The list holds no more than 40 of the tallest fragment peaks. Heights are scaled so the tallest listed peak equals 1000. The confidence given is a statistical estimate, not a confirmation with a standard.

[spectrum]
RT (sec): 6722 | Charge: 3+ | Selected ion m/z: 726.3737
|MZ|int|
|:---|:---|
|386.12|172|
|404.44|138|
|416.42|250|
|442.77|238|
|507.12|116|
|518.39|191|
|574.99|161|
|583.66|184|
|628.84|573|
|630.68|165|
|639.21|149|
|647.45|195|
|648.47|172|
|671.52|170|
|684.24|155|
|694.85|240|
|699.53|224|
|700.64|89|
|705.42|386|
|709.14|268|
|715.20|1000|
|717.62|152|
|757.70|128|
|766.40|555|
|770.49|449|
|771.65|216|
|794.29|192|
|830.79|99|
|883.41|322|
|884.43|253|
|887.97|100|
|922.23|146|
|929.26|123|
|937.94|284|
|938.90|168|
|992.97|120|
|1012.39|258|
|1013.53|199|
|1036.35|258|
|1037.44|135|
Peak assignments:
y4 518.39
y5 +E 647.45
y6 +M[Oxidation] 794.29
y7 +Q 922.23
y9²⁺ +NE 583.66
b4 671.52
b5 +V 770.49
b6 +I 883.41
b9²⁺ +ENE 628.84
b11²⁺ +QM[Oxidation] 766.40
b12²⁺ +E 830.79
b14²⁺ +NT 937.94
b5 isotope 771.65
Rank 1: [TMT6plex]-LTLNVIENEQM[Oxidation]ENTQR
Certainty: secure
Next best: none close
Monoisotopic mass: 2176.0997 Da; Error: -0.2 ppm; Share of listed intensity explained: 38%; Bond coverage: 9 of 15; Protein: Semaphorin-3D (SEMA3D, O95025); Protein positions: 679-694; Protein's organism: Homo sapiens; Measured neutral mass: 2176.099 Da

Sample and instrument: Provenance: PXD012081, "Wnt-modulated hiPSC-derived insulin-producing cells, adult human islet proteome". Taxonomy: Homo sapiens. Conditions of this sample: run type: fraction series; material: hiPSC-derived pancreatic endocrine cells and adult pancreatic islets (mixed in TMT pool); extract: basic pH reversed-phase peptide fraction. Proteolysis: trypsin. Recorded with CID fragmentation (instrument: Orbitrap Fusion). Low-resolution MS/MS; allow 0.5 m/z on fragment masses.